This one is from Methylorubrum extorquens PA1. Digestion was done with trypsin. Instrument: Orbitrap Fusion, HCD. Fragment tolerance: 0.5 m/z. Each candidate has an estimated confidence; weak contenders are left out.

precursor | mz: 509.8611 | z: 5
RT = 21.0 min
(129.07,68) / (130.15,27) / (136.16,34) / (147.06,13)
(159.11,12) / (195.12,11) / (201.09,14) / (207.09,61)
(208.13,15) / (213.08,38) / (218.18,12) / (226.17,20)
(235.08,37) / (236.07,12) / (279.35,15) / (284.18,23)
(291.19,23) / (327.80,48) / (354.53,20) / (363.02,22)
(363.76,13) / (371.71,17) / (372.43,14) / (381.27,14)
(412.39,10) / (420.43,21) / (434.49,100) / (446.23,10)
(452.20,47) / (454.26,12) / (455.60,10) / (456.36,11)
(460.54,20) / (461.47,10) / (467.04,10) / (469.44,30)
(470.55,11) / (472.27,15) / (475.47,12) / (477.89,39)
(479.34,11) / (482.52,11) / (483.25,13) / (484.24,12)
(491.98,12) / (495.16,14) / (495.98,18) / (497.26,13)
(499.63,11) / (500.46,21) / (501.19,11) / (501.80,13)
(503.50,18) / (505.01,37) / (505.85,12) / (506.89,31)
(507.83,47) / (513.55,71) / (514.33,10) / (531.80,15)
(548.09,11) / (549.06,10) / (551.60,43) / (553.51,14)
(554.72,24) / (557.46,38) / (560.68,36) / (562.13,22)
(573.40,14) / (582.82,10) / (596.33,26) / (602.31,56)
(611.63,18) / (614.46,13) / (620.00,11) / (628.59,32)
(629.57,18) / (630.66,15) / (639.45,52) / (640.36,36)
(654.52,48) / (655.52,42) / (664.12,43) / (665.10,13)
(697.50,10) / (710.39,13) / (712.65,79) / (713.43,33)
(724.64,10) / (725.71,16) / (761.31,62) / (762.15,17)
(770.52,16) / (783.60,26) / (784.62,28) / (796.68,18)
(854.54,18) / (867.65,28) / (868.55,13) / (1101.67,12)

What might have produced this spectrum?
1) KGWQKNPDAPPPKPHPMGYQSGK (prob. 0.99)

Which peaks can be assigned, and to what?
- 434.49: y(8)^2
- 712.65: y(13)^2
- 513.55: b(9)^2
- 129.07: y(1)-H2O
- 761.31: y(14)^2
- 602.31: y(17)^3
- 639.45: y(6)
- 507.83: y(14)^3
- 664.12: y(12)^2
- 477.89: b(8)^2
- 560.68: b(15)^3
- 136.16: immonium Y
- 291.19: y(3)
- 420.43: b(7)^2
- 796.68: y(15)^2
- 371.71: b(6)^2
- 770.52: y(7)
- 483.25: b(4)-NH3
- 147.06: y(1)
- 159.11: immonium W
- 1101.67: y(10)

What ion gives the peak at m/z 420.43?
Identity of m/z 420.43: b(7)^2 - the first 7 residues (KGWQKNP), charge 2+.

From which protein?
Uncharacterized protein (KEC54_25970, A0AAX3WN56), residues 104 to 126.